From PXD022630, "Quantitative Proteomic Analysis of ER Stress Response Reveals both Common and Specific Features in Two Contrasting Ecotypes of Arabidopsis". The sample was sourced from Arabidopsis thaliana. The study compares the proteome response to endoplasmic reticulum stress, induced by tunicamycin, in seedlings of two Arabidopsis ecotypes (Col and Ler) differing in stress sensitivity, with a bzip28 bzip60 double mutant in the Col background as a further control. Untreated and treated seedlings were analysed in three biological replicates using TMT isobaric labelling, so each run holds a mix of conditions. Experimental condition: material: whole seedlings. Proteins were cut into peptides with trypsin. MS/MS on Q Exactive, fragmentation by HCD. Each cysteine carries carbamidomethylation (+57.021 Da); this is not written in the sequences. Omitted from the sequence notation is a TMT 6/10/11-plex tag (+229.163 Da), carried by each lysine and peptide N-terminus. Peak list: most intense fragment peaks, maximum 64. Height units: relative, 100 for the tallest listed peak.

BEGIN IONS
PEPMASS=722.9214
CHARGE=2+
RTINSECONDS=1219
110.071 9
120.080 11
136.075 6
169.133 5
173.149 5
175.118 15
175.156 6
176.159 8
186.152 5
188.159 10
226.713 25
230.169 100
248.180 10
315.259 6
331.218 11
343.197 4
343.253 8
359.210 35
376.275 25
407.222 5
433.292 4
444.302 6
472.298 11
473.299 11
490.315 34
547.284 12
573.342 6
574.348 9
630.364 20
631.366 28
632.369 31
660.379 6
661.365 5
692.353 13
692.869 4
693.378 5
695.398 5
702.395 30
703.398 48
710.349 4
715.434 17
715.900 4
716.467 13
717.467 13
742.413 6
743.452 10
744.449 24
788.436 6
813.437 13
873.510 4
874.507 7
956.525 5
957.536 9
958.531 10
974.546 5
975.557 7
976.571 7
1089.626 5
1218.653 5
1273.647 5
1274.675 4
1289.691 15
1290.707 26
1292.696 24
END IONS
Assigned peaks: [(230.169, "tag ion"), (359.210, "b(1)"), (490.315, "y(3)"), (702.395, "y(5)"), (376.275, "y(1)"), (630.364, "b(4)"), (473.299, "y(3)-NH3"), (331.218, "a(1)"), (472.298, "b(2)"), (743.452, "b(5)"), (444.302, "a(2)"), (573.342, "b(3)"), (956.525, "y(8)-NH3"), (433.292, "y(2)")]
Sequence: EITGIPDGGK
Posterior probability: 99%
Not ruled out: none
Elemental formula: C58[13C]8H111N13[15N]2O20; Precursor error: -3.9 ppm; Share of listed intensity explained: 36%; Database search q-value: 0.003; Precursor neutral mass: 1443.828 Da